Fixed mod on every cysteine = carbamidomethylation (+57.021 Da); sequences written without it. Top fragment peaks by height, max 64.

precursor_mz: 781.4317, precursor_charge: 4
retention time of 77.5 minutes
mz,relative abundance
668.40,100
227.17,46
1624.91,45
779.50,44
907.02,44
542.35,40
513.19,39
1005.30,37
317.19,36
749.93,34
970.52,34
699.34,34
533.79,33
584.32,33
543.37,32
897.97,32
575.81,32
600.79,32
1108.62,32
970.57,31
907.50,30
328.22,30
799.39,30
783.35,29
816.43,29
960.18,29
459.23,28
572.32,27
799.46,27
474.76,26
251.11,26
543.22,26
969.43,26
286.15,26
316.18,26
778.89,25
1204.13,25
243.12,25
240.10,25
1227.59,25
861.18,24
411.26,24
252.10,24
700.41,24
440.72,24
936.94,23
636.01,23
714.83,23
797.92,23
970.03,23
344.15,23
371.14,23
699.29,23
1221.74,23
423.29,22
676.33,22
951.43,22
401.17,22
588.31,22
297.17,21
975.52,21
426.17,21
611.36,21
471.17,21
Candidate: IITITGTQDQIQNAQYLLQNSALHLLGR
Certainty: 90%
Other possibilities: none close
PTMs: none
Theoretical neutral mass: 3121.6884 Da
Explained intensity: 15%
Cleavages seen: 8 of 27
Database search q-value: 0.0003
Assignments: b2 227.17, b3 328.22, b4-H2O 423.29, b5 542.35, y11(2+) 611.36, b7 700.41, y7 779.50, y17(2+) 970.03, y10 1108.62

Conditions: Sample details: extract: PBS wash with protease inhibitors. For digestion, trypsin was used. Spectra were acquired on timsTOF Pro.